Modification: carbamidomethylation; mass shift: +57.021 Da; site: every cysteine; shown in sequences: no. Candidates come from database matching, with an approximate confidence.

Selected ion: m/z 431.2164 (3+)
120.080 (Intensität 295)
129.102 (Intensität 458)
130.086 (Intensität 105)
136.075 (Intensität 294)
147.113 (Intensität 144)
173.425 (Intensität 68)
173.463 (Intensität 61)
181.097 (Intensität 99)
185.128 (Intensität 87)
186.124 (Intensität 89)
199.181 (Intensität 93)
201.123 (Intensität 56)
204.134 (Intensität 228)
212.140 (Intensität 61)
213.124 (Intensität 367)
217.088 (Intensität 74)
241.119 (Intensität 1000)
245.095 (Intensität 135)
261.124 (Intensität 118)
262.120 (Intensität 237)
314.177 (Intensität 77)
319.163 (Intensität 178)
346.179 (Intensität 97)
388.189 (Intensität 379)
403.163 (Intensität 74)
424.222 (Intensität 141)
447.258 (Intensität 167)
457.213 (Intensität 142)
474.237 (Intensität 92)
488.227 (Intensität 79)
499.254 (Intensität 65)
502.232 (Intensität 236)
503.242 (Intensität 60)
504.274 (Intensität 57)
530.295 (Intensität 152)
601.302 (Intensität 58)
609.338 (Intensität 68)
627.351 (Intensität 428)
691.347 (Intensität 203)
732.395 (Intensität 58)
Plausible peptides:
1. [Delta:H(2)C(2)]-VDFNVPM[Oxidation]KDGK (prob. 0.85)
Observed mass: 1290.627 Da; Stretches of unproven order: V1-D2, P6-M7
Peak assignments: F immonium at 120.08 | y1-H2O at 129.10 | y1-NH3 at 130.09 | y1 at 147.11 | y2-H2O at 186.12 | y2 at 204.13 | a2 at 213.12 | b2 at 241.12 | int(PM[Oxidation]) at 245.10 | int(FN) at 262.12 | y6-CH4SO 2+ at 314.18 | y3 at 319.16 | y6 2+ at 346.18 | b3 at 388.19 | y4 at 447.26 | a4 at 474.24 | b4 at 502.23 | y5-CH4SO at 530.30 | b5 at 601.30 | y6-CH4SO at 627.35 | y6 at 691.35

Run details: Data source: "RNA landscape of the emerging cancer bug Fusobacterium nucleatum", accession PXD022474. Material from Fusobacterium nucleatum subsp. nucleatum ATCC 23726 was analysed. Proteolysis: trypsin. Instrument: Orbitrap Fusion, HCD.